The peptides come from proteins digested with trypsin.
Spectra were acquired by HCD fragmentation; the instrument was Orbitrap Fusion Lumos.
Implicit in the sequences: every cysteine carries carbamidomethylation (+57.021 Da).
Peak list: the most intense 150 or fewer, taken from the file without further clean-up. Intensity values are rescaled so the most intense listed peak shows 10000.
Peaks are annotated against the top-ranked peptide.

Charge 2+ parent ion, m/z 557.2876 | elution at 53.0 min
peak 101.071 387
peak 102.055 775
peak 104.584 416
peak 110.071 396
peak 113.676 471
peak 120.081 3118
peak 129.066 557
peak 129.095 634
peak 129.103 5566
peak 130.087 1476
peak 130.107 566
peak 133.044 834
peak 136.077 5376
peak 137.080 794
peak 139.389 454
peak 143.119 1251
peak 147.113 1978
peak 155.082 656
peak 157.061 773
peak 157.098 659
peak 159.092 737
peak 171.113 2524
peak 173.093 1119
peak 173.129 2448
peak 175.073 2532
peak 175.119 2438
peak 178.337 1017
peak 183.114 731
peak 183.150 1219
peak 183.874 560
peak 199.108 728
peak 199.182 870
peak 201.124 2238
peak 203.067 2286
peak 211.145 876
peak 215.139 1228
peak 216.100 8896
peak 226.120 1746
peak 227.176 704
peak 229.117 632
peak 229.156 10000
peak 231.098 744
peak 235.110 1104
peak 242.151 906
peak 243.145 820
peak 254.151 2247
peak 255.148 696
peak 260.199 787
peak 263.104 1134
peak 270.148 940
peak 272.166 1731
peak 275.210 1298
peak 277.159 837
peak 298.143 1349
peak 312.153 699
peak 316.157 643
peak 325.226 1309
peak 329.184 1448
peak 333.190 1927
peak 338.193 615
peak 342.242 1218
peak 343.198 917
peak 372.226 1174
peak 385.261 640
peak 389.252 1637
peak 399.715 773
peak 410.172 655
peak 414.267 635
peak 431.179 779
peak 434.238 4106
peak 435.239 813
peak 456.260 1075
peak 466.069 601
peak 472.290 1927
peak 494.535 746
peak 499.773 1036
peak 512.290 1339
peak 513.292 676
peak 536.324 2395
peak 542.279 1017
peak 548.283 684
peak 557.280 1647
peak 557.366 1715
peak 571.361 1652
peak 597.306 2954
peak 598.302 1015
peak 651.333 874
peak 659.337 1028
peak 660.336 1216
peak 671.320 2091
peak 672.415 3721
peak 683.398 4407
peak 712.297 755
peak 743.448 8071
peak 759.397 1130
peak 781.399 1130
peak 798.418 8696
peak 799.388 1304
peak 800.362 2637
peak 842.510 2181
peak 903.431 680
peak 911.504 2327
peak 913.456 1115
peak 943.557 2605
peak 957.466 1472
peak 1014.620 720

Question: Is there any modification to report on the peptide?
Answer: No, none.

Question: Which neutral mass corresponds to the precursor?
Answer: With 1.00728 as the proton mass, (m/z − 1.00728) × 2 = 1112.561 Da.

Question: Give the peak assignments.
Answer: 798.418: y6 | 129.103: y1-18 | 683.398: y5 | 120.081: Imm-F | 175.073: a2 | 536.324: y4 | 911.504: y7 | 203.067: b2 | 147.113: y1 | 389.252: y3 | 130.087: y1-17 | 298.143: b3-18 | 275.210: y2 | 372.226: y3-17 | 781.399: y6-17 | 456.260: y7^2 | 499.773: y8^2 | 431.179: b4 | 399.715: y6^2 | 548.283: p-18^2 | 410.172: internal DFF | 316.157: b3 | 130.107: y1-18 isotope

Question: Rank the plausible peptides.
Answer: DSLDFFNKK (99%)

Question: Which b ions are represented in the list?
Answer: b2, b3 and b4.

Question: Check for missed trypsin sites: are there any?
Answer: The chain stayed uncut after K8, which makes 1.

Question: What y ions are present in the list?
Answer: y1, y2, y3, y4, y5, y6, y7 and y8.